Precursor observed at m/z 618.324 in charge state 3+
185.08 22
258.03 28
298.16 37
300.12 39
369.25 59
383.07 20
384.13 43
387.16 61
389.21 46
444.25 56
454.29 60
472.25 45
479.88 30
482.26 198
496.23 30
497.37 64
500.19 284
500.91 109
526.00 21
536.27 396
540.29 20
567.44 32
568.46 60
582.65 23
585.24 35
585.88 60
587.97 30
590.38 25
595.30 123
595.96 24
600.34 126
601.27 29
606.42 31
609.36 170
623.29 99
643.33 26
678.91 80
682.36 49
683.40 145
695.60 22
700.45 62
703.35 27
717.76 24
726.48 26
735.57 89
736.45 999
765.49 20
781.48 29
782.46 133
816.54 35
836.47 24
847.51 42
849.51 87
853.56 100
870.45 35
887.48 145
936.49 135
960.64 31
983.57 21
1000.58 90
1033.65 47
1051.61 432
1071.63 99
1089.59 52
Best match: MNSQELLAIAVDAIDNK(+8.01)
Confidence in the match: almost certain
Competing matches: nothing close
Mods: a heavy SILAC label on K17
Bonds covered: 10 of 16
Order taken from the database: M1-E5, D15-K17
Assignments: 497.37: y4+, 500.91: b9++, 536.27: b10++, 568.46: y5+, 585.88: b11++, 590.38: b5+, 678.91: b13++, 683.40: y6+, 703.35: b6+, 726.48: b14-H2O++, 735.57: b14++, 765.49: y7-NH3+, 782.46: y7+, 816.54: b7+, 836.47: y8-NH3+, 853.56: y8+, 870.45: b8-NH3+, 887.48: b8+, 983.57: b9-NH3+, 1000.58: b9+, 1071.63: b10+

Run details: Taxonomy: Staphylococcus aureus subsp. aureus str. Newman. enzyme=trypsin. Fragment ions were generated by CID. Fragment masses are of low resolution, good to about 0.5 m/z.